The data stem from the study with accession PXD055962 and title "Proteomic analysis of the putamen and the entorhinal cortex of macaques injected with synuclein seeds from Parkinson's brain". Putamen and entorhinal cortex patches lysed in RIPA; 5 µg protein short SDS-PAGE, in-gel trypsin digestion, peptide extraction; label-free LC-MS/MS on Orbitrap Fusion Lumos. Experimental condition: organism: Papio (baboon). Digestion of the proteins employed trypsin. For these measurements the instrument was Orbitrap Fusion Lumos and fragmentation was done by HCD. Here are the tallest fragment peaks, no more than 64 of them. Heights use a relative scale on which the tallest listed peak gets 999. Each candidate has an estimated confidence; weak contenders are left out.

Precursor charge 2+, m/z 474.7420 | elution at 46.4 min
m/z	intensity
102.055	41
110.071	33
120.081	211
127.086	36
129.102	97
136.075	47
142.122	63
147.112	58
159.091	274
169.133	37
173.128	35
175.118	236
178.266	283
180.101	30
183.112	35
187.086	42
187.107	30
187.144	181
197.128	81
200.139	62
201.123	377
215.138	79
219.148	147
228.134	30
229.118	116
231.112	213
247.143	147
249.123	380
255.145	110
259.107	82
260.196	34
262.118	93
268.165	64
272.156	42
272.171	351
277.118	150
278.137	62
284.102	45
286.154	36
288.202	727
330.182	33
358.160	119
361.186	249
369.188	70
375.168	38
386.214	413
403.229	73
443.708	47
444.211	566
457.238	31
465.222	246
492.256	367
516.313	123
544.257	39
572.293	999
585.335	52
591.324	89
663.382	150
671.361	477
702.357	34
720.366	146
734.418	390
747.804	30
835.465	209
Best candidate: EFVWNPR picked at isotope +1 - probable
Modified residues: none; Monoisotopic mass: 946.4661 Da; Share of listed intensity explained: 38%; Bond coverage: 5 of 6; Measured neutral mass: 947.469 Da (M+1 peak); Order taken from the database: E1-F2
Ions assigned: y4 = 572.293; y5 = 671.361; y3 = 386.214; a2 = 249.123; y2 = 272.171; imm. W = 159.091; y1 = 175.118; imm. F = 120.081; b2 = 277.118; y2-NH3 = 255.145; b2-H2O = 259.107; y3-NH3 = 369.188; y4-NH3 2+ = 278.137; a1 = 102.055; b4-H2O = 544.257
Another precursor seems to contribute: DLEVPGYR [z=2] - b2 = 229.118; b3 = 358.160; y4 = 492.256; y5 = 591.324; y6 = 720.366